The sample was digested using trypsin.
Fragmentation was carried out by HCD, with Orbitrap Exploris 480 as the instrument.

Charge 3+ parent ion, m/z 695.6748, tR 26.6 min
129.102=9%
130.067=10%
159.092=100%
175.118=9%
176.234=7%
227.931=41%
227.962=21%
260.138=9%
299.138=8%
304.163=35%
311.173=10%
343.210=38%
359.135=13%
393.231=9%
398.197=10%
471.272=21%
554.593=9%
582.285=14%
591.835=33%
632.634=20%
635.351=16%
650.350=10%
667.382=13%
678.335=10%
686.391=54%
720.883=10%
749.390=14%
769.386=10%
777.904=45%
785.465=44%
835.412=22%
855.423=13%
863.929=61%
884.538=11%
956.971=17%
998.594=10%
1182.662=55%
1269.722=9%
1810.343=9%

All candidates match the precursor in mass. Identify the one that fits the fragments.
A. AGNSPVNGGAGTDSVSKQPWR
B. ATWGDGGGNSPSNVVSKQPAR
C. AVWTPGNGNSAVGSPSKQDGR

ATWGDGGGNSPSNVVSKQPAR, listed as B.

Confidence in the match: confident, 99%
Ion assignments: 175.12 = y1; 343.21 = y3; 471.27 = y4; 686.39 = y6; 785.47 = y7; 393.23 = y7 2+; 884.54 = y8; 1182.66 = y11; 591.84 = y11 2+; 635.35 = y12 2+; 720.88 = y14 2+; 749.39 = y15 2+; 777.90 = y16 2+; 835.41 = y17 2+; 863.93 = y18 2+; 956.97 = y19 2+; 769.39 = y16-NH3 2+; 855.42 = y18-NH3 2+; 299.14 = internal NSP; 359.14 = internal WGD; 159.09 = imm W